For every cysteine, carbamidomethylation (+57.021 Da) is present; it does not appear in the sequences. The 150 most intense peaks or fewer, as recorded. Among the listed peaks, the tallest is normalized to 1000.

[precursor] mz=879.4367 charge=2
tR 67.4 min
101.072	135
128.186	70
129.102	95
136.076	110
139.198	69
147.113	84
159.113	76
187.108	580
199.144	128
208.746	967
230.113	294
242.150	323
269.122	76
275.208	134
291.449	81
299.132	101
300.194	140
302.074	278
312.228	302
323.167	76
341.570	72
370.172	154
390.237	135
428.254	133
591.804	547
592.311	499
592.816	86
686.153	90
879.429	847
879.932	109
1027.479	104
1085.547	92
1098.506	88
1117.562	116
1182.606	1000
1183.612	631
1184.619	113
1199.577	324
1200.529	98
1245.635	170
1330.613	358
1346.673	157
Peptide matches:
  SVIQMTANSSYWDKK - 90%
Modifications: none | Backbone bonds with an ion: 9 of 14 | Taxon: Liquorilactobacillus hordei | Order not fixed by the main ion series: S1-V2, N8-W12
Fragment ions: immonium Q = 101.072, y1-H2O = 129.102, immonium Y = 136.076, y1 = 147.113, a2 = 159.113, b2 = 187.108, y2 = 275.208, b3 = 300.194, y3 = 390.237, b4 = 428.254, parent 2+ = 879.429, parent 2+ iso1 = 879.932, y8 = 1027.479, y9 = 1098.506, y10 = 1199.577, y11 = 1330.613

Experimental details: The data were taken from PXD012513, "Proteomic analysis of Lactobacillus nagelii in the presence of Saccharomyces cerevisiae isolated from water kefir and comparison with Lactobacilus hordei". Digested with trypsin. Tandem mass spectra were obtained on Q Exactive HF by means of HCD fragmentation.